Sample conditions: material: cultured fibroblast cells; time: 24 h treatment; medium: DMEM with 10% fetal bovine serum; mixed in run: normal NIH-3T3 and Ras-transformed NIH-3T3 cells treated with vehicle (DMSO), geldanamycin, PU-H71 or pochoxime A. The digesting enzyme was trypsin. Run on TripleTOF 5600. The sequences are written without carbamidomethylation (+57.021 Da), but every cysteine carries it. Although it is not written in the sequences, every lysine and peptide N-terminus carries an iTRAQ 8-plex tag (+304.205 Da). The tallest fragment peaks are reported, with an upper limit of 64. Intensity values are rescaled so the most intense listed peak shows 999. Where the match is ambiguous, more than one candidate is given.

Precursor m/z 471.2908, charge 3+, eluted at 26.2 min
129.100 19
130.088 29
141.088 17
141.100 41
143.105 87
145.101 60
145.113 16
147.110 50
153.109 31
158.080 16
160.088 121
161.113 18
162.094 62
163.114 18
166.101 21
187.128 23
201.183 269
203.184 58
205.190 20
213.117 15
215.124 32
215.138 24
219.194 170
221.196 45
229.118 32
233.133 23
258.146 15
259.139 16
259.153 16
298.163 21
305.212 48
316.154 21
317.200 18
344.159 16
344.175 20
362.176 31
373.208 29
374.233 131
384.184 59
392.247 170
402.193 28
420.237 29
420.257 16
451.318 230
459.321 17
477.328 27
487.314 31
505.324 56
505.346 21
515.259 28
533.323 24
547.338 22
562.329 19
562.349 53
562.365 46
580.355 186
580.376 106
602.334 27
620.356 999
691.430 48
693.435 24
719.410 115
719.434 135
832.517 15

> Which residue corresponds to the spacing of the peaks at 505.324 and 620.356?
The step is 115.032; aspartate (D) has residue mass 115.027 and matches it.

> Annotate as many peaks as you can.
451.32 (y1 +K), 580.36 (y2 +E), 693.44 (y3 +I), 392.25 (b1 +S), 505.32 (b2 +I), 620.36 (b3 +D), 719.43 (b4 +V), 832.52 (b5 +I), 562.35 (y2-H2O), 487.31 (b2-H2O), 602.33 (b3-H2O), 477.33 (a2), 691.43 (a4), 229.12 (ID internal), 305.21 (cleaved tag)

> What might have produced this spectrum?
SIDVIEK
Estimated confidence: fairly high, 95%

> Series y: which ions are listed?
y1, y2 and y3.